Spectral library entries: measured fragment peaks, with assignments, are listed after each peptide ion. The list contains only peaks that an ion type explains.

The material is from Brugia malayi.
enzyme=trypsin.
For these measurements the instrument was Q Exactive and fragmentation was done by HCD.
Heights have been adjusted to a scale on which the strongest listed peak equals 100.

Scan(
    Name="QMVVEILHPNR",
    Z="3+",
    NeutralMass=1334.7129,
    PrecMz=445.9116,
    masses=[110.071, 386.214, 523.273, 439.907, 175.119, 242.095, 569.274, 636.356, 489.279, 171.149, 229.118, 215.139, 341.164, 369.187, 184.108, 439.745, 201.123, 262.140, 749.440, 272.135, 538.813, 682.358, 878.484, 199.144, 251.150, 212.103, 158.092, 375.223, 235.118, 430.740, 102.055, 101.071, 342.202, 243.134, 203.121, 328.186, 368.203, 223.155, 243.079, 104.053, 289.161, 342.147, 795.441, 112.087, 232.111, 364.233, 318.681, 231.115, 506.247],
    heights=[100, 94, 41, 39, 37, 30, 26, 26, 26, 24, 23, 23, 18, 17, 17, 15, 15, 14, 14, 13, 13, 12, 12, 12, 11, 10, 9, 9, 9, 9, 9, 7, 7, 7, 6, 6, 6, 6, 6, 6, 5, 5, 5, 5, 5, 4, 3, 3, 3],
    label=["imm(H)", "y3", "y4", "p-H2O^3", "y1", "b2-H2O", "b5-H2O", "y5", "y8^2", "int(VV-CO)", "int(VE)", "int(EI-CO)", "b3-H2O", "y3-NH3", "int(PN-CO)", "y7^2", "int(VE-CO)", "y4^2", "y6", "y2-NH3", "y9^2", "b6-H2O", "y7", "int(VV)", "int(LH)", "int(PN)", "y1-NH3", "y6^2", "int(HP)", "y7-H2O^2", "imm(E)", "a1", "int(VEI)", "int(EI)", "int(MV-CO)", "int(VVE)", "y3-H2O", "int(LH-CO)", "b2-NH3", "imm(M)", "y2", "b3-NH3", "b7-H2O", "imm(R-NH3)", "a2", "int(ILH)", "y5^2", "int(MV)", "y4-NH3"]
)
Confidence: 0.99

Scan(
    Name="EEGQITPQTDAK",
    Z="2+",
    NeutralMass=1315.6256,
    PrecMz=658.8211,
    masses=[760.382, 129.102, 241.081, 147.113, 873.466, 315.129, 218.150, 231.097, 130.086, 426.161, 434.224, 297.119, 442.193, 102.055, 101.071, 1058.545, 640.292, 259.092, 298.103, 327.166, 333.176, 513.231, 539.246, 444.171, 641.327, 201.123, 309.156, 742.371, 562.284, 200.139, 545.257, 345.140, 400.219, 327.130, 557.256, 416.213, 416.177],
    heights=[100, 72, 71, 69, 46, 45, 45, 38, 38, 32, 31, 30, 27, 27, 24, 21, 18, 17, 17, 16, 14, 12, 12, 10, 10, 8, 8, 7, 7, 6, 6, 6, 5, 5, 5, 5, 5],
    label=["y7", "y1-H2O", "b2-H2O", "y1", "y8", "int(EGQ)", "y2", "a2", "y1-NH3", "b4-H2O", "y4", "int(EGQ-H2O)", "int(PQTD)", "a1", "imm(Q)", "y10", "b6-H2O", "b2", "b3-H2O", "int(TPQ)", "y3", "int(PQTDA)", "b5-H2O", "b4", "y6-H2O", "y2-NH3", "int(TPQ-H2O)", "y7-H2O", "y5", "y2-H2O", "y5-NH3", "int(QTD)", "int(GQIT)", "int(QTD-H2O)", "b5", "y4-H2O", "a4"]
)
Confidence: 0.99

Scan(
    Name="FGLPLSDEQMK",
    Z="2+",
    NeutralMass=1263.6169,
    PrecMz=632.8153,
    masses=[947.447, 474.227, 120.081, 205.097, 737.311, 147.112, 129.102, 850.394, 130.086, 177.102, 318.180, 413.202, 535.253, 278.152, 389.184, 101.071, 530.770, 332.108, 298.175, 104.053, 460.166, 102.055, 650.279, 406.210, 388.201, 670.302, 517.242, 280.165, 373.134, 542.243],
    heights=[100, 93, 85, 52, 51, 32, 31, 26, 22, 19, 15, 15, 15, 14, 13, 12, 11, 10, 10, 9, 9, 9, 9, 8, 7, 7, 7, 6, 5, 5],
    label=["y8", "y8^2", "imm(F)", "b2", "y6", "y1", "y1-H2O", "y7", "y1-NH3", "a2", "b3", "int(PLSD)", "y4", "y2", "y3-NH3", "imm(Q)", "y9^2", "int(SDE)", "int(PLS)", "imm(M)", "int(SDEQ)", "imm(E)", "y5", "y3", "y3-H2O", "int(PLSDEQ)", "y4-H2O", "int(PLS-H2O)", "int(DEQ)", "int(PLSDE)"]
)
Confidence: 0.99

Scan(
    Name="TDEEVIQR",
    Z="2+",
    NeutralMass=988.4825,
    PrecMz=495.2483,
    masses=[217.081, 773.411, 175.118, 416.259, 515.328, 644.370, 189.086, 303.176, 286.150, 259.091, 245.076, 102.055, 101.071, 888.438, 346.123, 241.081, 158.092, 755.400, 201.122, 374.118, 242.149, 231.097, 328.112, 199.070, 475.164, 185.164, 399.233, 229.118, 112.087, 626.359, 340.148, 358.159, 457.153, 356.107, 574.232, 157.108, 870.426, 486.241, 213.159, 211.107, 498.301],
    heights=[100, 85, 76, 74, 68, 59, 56, 38, 33, 28, 25, 25, 19, 19, 16, 16, 14, 14, 13, 13, 12, 12, 12, 11, 11, 9, 9, 9, 8, 8, 7, 7, 5, 4, 4, 4, 4, 3, 3, 3, 3],
    label=["b2", "y6", "y1", "y3", "y4", "y5", "a2", "y2", "y2-NH3", "int(EE)", "int(DE)", "imm(E)", "imm(Q)", "y7", "b3", "int(EE-H2O)", "y1-NH3", "y6-H2O", "int(EV-CO)", "int(DEE)", "int(IQ)", "int(EE-CO)", "b3-H2O", "b2-H2O", "b4", "int(VI-CO)", "y3-NH3", "int(EV)", "imm(R-NH3)", "y5-H2O", "int(EEV-H2O)", "int(EEV)", "b4-H2O", "int(DEE-H2O)", "b5", "y1-H2O", "y7-H2O", "p-H2O^2", "int(VI)", "int(EV-H2O)", "y4-NH3"]
)
Confidence: 0.99

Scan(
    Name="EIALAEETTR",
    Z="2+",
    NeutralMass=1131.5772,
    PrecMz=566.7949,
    masses=[215.139, 706.334, 890.456, 635.296, 175.119, 819.419, 157.133, 243.133, 185.128, 506.256, 314.170, 201.087, 102.055, 158.092, 296.160, 377.213, 225.123, 173.092, 185.092, 259.139, 213.086, 409.245, 276.166, 203.102, 256.164, 112.087, 617.289, 688.326, 360.187, 231.097, 488.246, 259.092, 241.082, 330.128],
    heights=[100, 86, 58, 34, 29, 27, 25, 23, 23, 21, 18, 17, 16, 15, 14, 13, 11, 10, 9, 8, 8, 8, 6, 6, 5, 5, 5, 4, 4, 4, 4, 3, 3, 3],
    label=["a2", "y6", "y8", "y5", "y1", "y7", "int(IA-CO)", "b2", "int(IA)", "y4", "b3", "int(AE)", "a1", "y1-NH3", "b3-H2O", "y3", "b2-H2O", "int(AE-CO)", "int(TT-H2O)", "y2-NH3", "int(ET-H2O)", "b4-H2O", "y2", "int(TT)", "int(ALA)", "imm(R-NH3)", "y5-H2O", "y6-H2O", "y3-NH3", "int(ET)", "y4-H2O", "int(EE)", "int(EE-H2O)", "int(AEE)"]
)
Confidence: 0.99

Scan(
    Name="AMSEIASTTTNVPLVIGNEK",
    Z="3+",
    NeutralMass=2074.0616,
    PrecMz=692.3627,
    masses=[869.506, 211.144, 183.149, 447.218, 435.257, 560.302, 175.090, 659.370, 310.212, 217.081, 203.084, 772.453, 330.165, 129.102, 258.144, 185.092, 147.112, 189.087, 216.097, 401.147, 185.164, 532.242, 276.155, 401.202, 130.086, 390.198, 419.158, 272.106, 199.071, 290.116, 172.071, 373.171, 603.278, 197.128, 104.053, 186.123, 213.159, 171.076, 330.111, 312.155, 285.155, 414.197, 244.092, 185.128, 1082.616, 215.139, 1206.566, 430.191, 301.113, 225.123, 514.231, 504.247, 585.267, 243.133, 214.118, 203.102, 348.121, 968.576, 543.273, 102.055, 159.076],
    heights=[100, 51, 43, 36, 33, 31, 30, 27, 24, 22, 19, 12, 11, 11, 11, 10, 9, 9, 9, 8, 8, 7, 7, 7, 7, 7, 7, 7, 7, 6, 6, 6, 6, 6, 6, 5, 5, 5, 5, 5, 5, 5, 4, 4, 4, 4, 4, 4, 4, 4, 4, 4, 3, 3, 3, 3, 3, 3, 3, 3, 3],
    label=["y8", "int(PL)", "int(PL-CO)", "y4", "y8^2", "y5", "a2", "y6", "int(VPL)", "int(SE)", "b2", "y7", "int(SEI)", "y1-H2O", "y2-H2O", "int(TT-H2O)", "y1", "int(ST)", "int(TN)", "b4-H2O", "int(LV-CO)", "b5", "y2", "int(SEIA)", "y1-NH3", "y3", "b4", "b3-H2O", "int(SE-H2O)", "b3", "int(GN)", "y3-NH3", "b6", "int(VP)", "imm(M)", "int(NV-CO)", "int(LV)", "int(ST-H2O)", "int(MSE-H2O)", "int(SEI-H2O)", "int(IGN)", "int(IGNE)", "int(NE)", "int(IA)", "y10", "int(EI-CO)", "b12", "y4-NH3", "int(GNE)", "int(EI-H2O)", "b5-H2O", "a5", "b6-H2O", "int(EI)", "int(NV)", "int(TT)", "int(MSE)", "y9", "y5-NH3", "imm(E)", "int(AS)"]
)
Confidence: 0.99